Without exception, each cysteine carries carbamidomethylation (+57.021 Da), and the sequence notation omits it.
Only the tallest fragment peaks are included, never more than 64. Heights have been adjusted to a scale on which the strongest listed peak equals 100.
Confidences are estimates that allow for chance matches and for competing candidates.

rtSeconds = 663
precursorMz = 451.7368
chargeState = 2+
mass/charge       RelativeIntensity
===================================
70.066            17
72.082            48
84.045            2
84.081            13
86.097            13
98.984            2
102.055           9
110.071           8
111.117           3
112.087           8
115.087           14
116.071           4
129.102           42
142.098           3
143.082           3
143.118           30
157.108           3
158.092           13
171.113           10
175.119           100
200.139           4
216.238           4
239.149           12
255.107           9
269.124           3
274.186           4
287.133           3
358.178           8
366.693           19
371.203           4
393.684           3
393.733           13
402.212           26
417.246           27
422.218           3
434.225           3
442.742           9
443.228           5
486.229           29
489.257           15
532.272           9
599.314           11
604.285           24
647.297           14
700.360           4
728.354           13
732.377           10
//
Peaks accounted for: 72.082 -> imm(V) | 84.045 -> imm(E-H2O) | 86.097 -> imm(L/I) | 102.055 -> imm(E) | 112.087 -> imm(R-NH3) | 157.108 -> y1-H2O | 158.092 -> y1-NH3 | 175.119 -> y1 | 239.149 -> b2-NH3 | 287.133 -> y2-NH3 | 371.203 -> b3 | 393.684 -> y6-NH3 2+ | 417.246 -> y3 | 443.228 -> precursor-NH3 2+ | 486.229 -> b4 | 532.272 -> y4 | 599.314 -> b5 | 647.297 -> y5 | 700.360 -> a6 | 728.354 -> b6
Assignment: VRDDLER
ID confidence: 0.99
Lower-ranked matches: nothing close
Modified residues: none; Formula: C36H63N13O14; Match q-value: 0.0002; Protein match: Uncharacterized protein (FRAAL1316, Q0RR46); Location: 86-92; Protein's organism: Frankia alni; Precursor neutral mass: 901.459 Da; Order not fixed by the main ion series: V1-R2

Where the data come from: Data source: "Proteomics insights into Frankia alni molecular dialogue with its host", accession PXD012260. Sampled organism(s): Frankia alni ACN14a. The sample was digested using trypsin. The data come from Q Exactive.